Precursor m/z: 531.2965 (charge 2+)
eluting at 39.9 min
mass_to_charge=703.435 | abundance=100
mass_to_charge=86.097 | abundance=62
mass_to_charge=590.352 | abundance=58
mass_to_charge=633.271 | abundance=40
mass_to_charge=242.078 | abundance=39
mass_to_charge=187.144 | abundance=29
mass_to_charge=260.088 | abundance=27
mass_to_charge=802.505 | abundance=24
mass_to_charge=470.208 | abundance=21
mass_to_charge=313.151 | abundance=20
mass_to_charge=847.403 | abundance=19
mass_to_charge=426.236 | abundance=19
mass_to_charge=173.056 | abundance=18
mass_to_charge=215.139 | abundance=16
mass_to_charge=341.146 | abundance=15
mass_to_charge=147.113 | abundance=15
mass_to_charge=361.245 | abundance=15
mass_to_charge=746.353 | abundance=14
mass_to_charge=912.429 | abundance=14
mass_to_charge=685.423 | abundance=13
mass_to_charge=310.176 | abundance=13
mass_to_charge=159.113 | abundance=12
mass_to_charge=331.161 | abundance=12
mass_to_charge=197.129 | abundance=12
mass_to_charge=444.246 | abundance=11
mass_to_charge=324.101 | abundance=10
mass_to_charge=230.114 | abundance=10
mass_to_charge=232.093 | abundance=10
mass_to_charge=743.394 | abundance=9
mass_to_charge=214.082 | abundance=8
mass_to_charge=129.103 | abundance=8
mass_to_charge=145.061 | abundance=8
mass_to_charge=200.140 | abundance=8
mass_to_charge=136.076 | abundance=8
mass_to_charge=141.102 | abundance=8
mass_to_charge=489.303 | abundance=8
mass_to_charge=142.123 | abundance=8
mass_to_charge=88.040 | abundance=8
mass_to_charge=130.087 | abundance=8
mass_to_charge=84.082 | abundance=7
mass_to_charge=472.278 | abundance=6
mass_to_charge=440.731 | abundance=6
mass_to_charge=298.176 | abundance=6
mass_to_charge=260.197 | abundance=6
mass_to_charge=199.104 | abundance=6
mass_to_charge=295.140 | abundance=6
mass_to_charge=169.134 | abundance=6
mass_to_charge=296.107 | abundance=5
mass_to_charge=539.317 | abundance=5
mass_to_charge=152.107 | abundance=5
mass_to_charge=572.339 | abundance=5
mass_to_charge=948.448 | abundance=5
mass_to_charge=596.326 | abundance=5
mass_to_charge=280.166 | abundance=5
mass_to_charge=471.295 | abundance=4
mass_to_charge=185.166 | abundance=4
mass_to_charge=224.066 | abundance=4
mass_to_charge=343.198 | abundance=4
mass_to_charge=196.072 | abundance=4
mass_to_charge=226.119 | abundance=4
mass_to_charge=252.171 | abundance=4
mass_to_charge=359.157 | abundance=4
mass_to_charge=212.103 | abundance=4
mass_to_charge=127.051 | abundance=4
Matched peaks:
147.11	y1
260.20	y2
361.25	y3
489.30	y4
590.35	y5
703.44	y6
802.51	y7
173.06	b2
260.09	b3
359.16	b4
129.10	y1-H2O
130.09	y1-NH3
471.30	y4-H2O
472.28	y4-NH3
572.34	y5-H2O
685.42	y6-H2O
242.08	b3-H2O
341.15	b4-H2O
88.04	a1
145.06	a2
232.09	a3
331.16	a4
212.10	internal-TQ-H2O
230.11	internal-TQ
343.20	internal-LTQ
444.25	internal-LTQT
84.08	Imm-K-NH3
86.10	Imm-L/I
Ranking: {"DGSVLTQTIK": "99%"}
Modified residues: none; Elemental formula: C45H80N12O17; Mass error: +1.9 ppm; Intensity explained: 58%; Bonds covered: 8 of 9; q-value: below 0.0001; From protein: Elongation factor P (efp, A0A0B7GVF3); Position in protein: 46-55; Stretches of unproven order: D1-G2
Likely co-fragmented peptide: LTTLYC[Carbamidomethyl]YK [z=2] - b2 215.14, y2 310.18, y3 470.21, y4 633.27, y5 746.35, y6 847.40, y7 948.45

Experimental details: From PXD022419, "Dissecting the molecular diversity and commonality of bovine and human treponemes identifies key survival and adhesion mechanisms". Sample details: organism: Treponema phagedenis; material: cell pellet. Enzyme used for proteolysis: trypsin. Acquired on Q Exactive.